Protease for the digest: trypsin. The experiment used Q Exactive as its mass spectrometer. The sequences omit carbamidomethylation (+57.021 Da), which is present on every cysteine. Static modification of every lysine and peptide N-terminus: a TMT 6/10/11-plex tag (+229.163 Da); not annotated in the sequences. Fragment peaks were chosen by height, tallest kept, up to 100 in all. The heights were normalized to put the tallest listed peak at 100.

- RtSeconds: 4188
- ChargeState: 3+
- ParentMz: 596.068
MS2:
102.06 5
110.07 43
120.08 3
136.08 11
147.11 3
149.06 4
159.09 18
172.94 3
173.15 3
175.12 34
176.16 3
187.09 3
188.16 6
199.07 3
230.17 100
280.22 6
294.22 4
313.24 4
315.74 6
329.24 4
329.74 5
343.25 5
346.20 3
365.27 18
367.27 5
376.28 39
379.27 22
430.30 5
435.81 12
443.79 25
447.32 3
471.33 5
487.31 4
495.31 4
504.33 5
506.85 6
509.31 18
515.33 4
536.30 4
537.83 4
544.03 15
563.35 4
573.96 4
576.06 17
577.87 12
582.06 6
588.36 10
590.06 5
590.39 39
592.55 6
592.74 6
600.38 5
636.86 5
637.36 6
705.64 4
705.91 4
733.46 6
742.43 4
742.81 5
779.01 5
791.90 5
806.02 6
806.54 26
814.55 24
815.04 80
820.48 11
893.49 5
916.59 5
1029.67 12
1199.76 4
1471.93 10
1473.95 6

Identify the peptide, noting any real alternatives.
KAVLAALKER, probability 99%

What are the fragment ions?
y1 = 175.12, y6 = 916.59, y7 = 1029.67, y7(2+) = 515.33, y9 = 1199.76, y9(2+) = 600.38, b1(2+) = 294.22, b2(2+) = 329.74, b3(2+) = 379.27, b4(2+) = 435.81, b5(2+) = 471.33, b6(2+) = 506.85, b9(2+) = 806.54, prec-H2O(3+) = 590.06, prec-NH3(3+) = 590.39, immonium E = 102.06, tag ion = 230.17

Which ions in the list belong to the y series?
y1, y6, y7 and y9.

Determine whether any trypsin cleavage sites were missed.
The chain stayed uncut after K1 and K8, which makes 2.

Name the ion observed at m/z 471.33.
That's b5(2+) at m/z 471.33, in other words the first 5 residues (KAVLA), charge 2+.

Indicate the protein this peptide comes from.
Valine--tRNA ligase (Vars1, Q9Z1Q9), residues 637 to 646.